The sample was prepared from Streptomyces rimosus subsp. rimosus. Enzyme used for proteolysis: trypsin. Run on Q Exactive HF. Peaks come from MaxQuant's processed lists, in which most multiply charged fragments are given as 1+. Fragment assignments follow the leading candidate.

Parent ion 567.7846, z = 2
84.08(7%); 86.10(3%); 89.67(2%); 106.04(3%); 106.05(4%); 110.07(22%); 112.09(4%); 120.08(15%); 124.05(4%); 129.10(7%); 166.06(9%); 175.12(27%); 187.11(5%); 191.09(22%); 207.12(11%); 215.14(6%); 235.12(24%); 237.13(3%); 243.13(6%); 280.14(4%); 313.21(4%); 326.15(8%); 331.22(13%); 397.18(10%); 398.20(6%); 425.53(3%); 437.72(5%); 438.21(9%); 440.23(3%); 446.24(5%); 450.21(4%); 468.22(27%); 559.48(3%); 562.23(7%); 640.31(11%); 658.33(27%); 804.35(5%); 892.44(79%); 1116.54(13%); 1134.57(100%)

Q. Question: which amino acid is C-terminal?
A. Arginine, symbol R.

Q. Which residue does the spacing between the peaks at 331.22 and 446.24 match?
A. Gap 115.02: aspartate (D), residue mass 115.03.

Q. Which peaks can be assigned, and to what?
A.
175.12,y(1)
331.22,y(2)
446.24,y(3)
658.33,y(5)
398.20,y(6)^2
892.44,y(7)
243.13,b(2)
804.35,b(7)
313.21,y(2)-H2O
640.31,y(5)-H2O
437.72,y(7)-H2O^2
438.21,y(7)-NH3^2
215.14,a(2)
1134.57,parent
207.12,PH-CO internal
235.12,PH internal
562.23,PHPDD internal
86.10,imm. L/I
110.07,imm. H
112.09,imm. R-NH3

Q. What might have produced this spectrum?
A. LEPHPDDRR (0.99)

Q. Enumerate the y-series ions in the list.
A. y1, y2, y3, y5, y6 and y7.

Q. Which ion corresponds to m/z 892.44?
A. The peak at m/z 892.44 comes from y(7), that is, the last 7 residues (PHPDDRR), charge 1+.

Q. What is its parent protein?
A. HTH-type transcriptional repressor NicR (nicR4, A0ABY3Z087), residues 88 to 96.